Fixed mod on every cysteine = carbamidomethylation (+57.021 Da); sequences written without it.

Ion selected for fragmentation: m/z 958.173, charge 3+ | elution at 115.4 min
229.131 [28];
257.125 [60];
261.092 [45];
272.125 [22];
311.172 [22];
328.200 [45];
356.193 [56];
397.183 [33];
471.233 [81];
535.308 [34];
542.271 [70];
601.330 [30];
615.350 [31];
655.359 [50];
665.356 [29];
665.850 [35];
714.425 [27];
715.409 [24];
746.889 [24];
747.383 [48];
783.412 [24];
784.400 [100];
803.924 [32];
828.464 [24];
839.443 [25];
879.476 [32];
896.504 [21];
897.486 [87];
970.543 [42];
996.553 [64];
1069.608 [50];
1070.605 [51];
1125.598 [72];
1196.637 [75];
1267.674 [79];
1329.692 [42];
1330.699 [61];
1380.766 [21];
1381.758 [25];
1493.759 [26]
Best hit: VGAGAPVYLAAVMEYLAAEVLELAGN[Ammonia-loss]AAR [low]
Peak assignments:
| m/z | ion |
|---|---|
| 784.400 | y8 |
| 897.486 | y9 |
| 471.233 | y5 |
| 1267.674 | y13 |
| 1196.637 | y12 |
| 1125.598 | y11 |
| 542.271 | y6 |
| 996.553 | y10 |
| 1330.699 | b14 M+1 |
| 257.125 | int GAGA |
| 356.193 | b5 |
| 1070.605 | b12 M+1 |
| 1069.608 | b12 |
| 655.359 | y7 |
| 328.200 | a5 |
| 261.092 | int ME |
| 1329.692 | b14 |
| 970.543 | b11 |
| 397.183 | y4-NH3 |
| 879.476 | y9-H2O |
| 615.350 | int PVYLAA |
| 229.131 | y2-NH3 |
| 1381.758 | y14 M+1 |
| 828.464 | b9 |
| 272.125 | int AAE |
| 1380.766 | y14 |

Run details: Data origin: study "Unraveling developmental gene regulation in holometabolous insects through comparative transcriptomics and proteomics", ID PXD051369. Sample source (organism): Bombyx mori. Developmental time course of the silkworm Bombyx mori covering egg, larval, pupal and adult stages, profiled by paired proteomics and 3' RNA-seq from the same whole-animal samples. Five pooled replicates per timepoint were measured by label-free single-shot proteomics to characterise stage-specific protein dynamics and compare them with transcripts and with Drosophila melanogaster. Digestion of the proteins employed trypsin. MS/MS on Orbitrap Exploris 480, fragmentation by HCD.